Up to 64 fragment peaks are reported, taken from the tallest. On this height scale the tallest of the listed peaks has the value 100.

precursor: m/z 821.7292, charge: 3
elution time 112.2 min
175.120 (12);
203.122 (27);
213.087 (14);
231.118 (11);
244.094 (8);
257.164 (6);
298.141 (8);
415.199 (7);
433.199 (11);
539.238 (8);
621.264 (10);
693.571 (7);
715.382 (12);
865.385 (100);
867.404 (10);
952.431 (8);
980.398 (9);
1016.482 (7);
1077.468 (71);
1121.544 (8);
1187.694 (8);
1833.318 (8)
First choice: MVDQKLPGM[+15.9949]IGSLPDPFGEEMR
Posterior probability: 90%
Modified residues: oxidation on M9 | Elemental formula: C106H171N27O34S3 | Calculated mass: 2462.1644 Da | Precursor mass error: +0.6 ppm | Backbone bonds with an ion: 8 of 21 | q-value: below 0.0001 | Neutral mass: 2462.166 Da | Order not shown by the fragments: M1-V2, D3-L6, P7-M9, I10-L13, P16-F17, G18-M21
Ions assigned: 175.120 y1 | 621.264 y5 | 865.385 y7 | 433.199 y7 2+ | 980.398 y8 | 1077.468 y9 | 539.238 y9 2+ | 231.118 b2 | 715.382 b6 | 1016.482 b9 | 203.122 a2 | 213.087 int PD | 244.094 int DQ | 415.199 int LPGM[+15.9949]

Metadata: This one is from Mus musculus. The enzyme used for digestion was trypsin. For these measurements the instrument was Orbitrap Exploris 480 and fragmentation was done by HCD.